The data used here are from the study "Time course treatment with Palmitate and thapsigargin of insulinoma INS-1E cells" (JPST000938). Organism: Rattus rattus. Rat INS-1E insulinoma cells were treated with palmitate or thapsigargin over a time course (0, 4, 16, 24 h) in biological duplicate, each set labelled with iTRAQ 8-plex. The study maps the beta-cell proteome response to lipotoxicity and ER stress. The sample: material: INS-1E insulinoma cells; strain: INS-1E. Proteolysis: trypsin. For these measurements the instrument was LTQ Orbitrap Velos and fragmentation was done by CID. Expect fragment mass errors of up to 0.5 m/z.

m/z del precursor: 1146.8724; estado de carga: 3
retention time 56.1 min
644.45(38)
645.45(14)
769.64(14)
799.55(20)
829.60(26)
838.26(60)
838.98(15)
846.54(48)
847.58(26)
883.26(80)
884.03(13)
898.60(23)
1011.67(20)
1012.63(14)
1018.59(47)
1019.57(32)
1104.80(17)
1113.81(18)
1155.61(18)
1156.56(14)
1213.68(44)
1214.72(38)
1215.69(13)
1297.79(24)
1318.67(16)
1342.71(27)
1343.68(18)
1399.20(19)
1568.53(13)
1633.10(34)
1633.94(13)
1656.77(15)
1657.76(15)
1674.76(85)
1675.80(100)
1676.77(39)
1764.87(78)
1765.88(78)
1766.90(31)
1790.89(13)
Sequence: (itraq8)-FW(diox)EVISDEHGIDPTGTYHGDSDLQLDR
Match confidence: uncertain, 40%
Other possibilities: none in contention
Observed mass: 3437.595 Da
Ions assigned:
644.45 y5
846.54 y7
1018.59 y9
1155.61 y10
1318.67 y11
1674.76 y15
838.26 y15++
1113.81 y20++
799.55 b3
898.60 b4
1011.67 b5
1213.68 b7
1342.71 b8
1764.87 b12
883.26 b12++
1633.10 b26++
1104.80 y20-H2O++
645.45 y5 isotope
847.58 y7 isotope
1012.63 b5 isotope
1019.57 y9 isotope
1156.56 y10 isotope
1343.68 b8 isotope
1675.80 y15 isotope
1765.88 b12 isotope